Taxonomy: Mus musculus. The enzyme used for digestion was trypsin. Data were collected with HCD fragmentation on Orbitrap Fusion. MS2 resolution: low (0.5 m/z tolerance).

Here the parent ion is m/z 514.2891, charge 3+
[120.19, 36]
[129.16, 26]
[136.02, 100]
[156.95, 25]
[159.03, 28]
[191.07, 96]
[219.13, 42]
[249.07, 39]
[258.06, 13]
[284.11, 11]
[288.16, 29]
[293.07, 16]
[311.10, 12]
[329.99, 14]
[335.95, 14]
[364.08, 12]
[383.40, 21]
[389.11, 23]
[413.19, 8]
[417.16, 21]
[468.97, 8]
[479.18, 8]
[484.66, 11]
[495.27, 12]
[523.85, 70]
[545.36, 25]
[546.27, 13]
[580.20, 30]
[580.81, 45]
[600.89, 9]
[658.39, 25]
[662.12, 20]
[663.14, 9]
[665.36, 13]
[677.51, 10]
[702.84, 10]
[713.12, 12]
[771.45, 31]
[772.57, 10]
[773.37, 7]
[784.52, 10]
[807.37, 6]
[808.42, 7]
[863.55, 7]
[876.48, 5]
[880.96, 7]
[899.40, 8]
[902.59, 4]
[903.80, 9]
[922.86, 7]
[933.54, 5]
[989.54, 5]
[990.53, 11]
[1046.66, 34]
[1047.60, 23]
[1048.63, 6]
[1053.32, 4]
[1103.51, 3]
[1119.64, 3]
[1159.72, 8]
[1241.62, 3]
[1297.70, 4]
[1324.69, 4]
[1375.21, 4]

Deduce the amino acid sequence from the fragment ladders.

For precursor m/z 514.2891 and charge 3+: neutral mass 1539.845 Da.

y series, read from the C-terminus, beginning at water plus a proton (19.018):
y2 288.16: +269.14 = a gap, perhaps L/I + R
y3 417.16: +129.00 = E
y4 545.36: +128.20 = K/Q
y5 658.39: +113.03 = L/I
y6 771.45: +113.06 = L/I
y7 902.59: +131.14 = M
y8 989.54: +86.95 = S
y9 1046.66: +57.12 = G
y10 1159.72: +113.06 = L/I
Last y ion to whole peptide (MH+): 381.13 = residues not identified by this step

So far the sequence reads [381.13]LGSMLL(K/Q)E[269.14], with masses in place of the unread parts. Any L could be I.

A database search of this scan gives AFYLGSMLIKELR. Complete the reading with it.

Gap 381.13 -> AFY (381.169)
Gap 269.14 -> LR (269.185)
Calculated mass 1539.848 Da; observed 1539.845 Da.

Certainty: secure
Peak assignments: 288.16 [y2] | 417.16 [y3] | 545.36 [y4] | 658.39 [y5] | 771.45 [y6] | 258.06 [y6+++] | 902.59 [y7] | 989.54 [y8] | 1046.66 [y9] | 523.85 [y9++] | 1159.72 [y10] | 580.81 [y10++] | 662.12 [y11++] | 219.13 [b2] | 364.08 [b3-H2O] | 311.10 [b6-H2O++] | 191.07 [a2] | 495.27 [b4 or y8++] | 120.19 [Imm-F] | 136.02 [Imm-Y] | 772.57 [y6 M+1] | 1047.60 [y9 M+1]